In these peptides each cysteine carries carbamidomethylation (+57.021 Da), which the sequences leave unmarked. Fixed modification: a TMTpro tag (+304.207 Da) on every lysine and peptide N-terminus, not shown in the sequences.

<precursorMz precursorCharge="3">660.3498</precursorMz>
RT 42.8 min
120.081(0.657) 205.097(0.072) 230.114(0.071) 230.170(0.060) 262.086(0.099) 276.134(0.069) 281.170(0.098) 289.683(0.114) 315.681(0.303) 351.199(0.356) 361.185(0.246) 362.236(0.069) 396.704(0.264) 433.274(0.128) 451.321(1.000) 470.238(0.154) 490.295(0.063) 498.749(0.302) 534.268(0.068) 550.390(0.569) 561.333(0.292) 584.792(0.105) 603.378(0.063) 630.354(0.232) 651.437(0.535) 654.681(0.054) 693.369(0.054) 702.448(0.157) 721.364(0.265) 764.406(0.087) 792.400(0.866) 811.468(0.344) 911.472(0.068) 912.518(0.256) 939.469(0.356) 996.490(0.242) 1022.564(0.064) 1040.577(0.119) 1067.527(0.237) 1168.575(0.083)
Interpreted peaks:
- 120.081: imm. F
- 205.097: internal-FG
- 230.114: internal-GAT
- 262.086: internal-TC
- 276.134: internal-AFG
- 362.236: b1
- 433.274: b2
- 451.321: y1
- 550.390: y2
- 561.333: b3
- 651.437: y3
- 654.681: precursor-NH3^3
- 693.369: a4
- 721.364: b4
- 764.406: a5
- 792.400: b5
- 811.468: y4
- 911.472: a6
- 912.518: y5
- 939.469: b6
- 996.490: b7
- 1022.564: y7-H2O
- 1040.577: y7
- 1067.527: b8
- 1168.575: b9
Rank 1: GAQCAFGATCTVK (99%)
Calculated mass: 1978.0261 Da
Intensity explained: 72%
From protein: Agrin (Agrn, A2ASQ1)
Organism: Mus musculus
Precursor neutral mass: 1978.028 Da
Residues the ladder does not order: none

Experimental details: The sample originates from Mus musculus. The digest was prepared with trypsin. Fragmented by HCD.